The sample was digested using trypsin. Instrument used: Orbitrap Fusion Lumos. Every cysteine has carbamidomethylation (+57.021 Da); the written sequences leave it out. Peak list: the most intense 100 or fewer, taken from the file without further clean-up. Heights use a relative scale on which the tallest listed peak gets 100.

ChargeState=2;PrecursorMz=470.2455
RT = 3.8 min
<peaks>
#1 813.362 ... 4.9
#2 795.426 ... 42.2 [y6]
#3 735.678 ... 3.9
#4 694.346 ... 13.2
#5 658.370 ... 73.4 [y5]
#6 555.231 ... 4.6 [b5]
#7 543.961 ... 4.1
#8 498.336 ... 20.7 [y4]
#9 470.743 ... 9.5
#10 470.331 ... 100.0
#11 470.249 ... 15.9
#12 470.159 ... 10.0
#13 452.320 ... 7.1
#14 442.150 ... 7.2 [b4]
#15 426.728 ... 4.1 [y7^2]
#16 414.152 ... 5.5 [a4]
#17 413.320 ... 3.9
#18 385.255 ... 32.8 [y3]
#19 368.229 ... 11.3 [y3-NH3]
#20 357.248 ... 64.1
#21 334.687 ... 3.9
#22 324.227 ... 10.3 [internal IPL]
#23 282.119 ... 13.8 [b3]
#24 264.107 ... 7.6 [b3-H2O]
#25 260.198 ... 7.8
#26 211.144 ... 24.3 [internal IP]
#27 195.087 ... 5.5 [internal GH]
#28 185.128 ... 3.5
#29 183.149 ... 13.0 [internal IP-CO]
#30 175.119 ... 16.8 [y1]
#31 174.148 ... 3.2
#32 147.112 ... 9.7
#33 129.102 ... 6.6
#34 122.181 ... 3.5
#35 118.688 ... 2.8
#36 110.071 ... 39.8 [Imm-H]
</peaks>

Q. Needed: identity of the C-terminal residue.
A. It is arginine (R).

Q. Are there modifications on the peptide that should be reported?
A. No, none.

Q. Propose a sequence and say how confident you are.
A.
1. SGHCIPLR (confident)

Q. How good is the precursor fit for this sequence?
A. The calculated m/z is 470.2451, so the error is +0.9 ppm.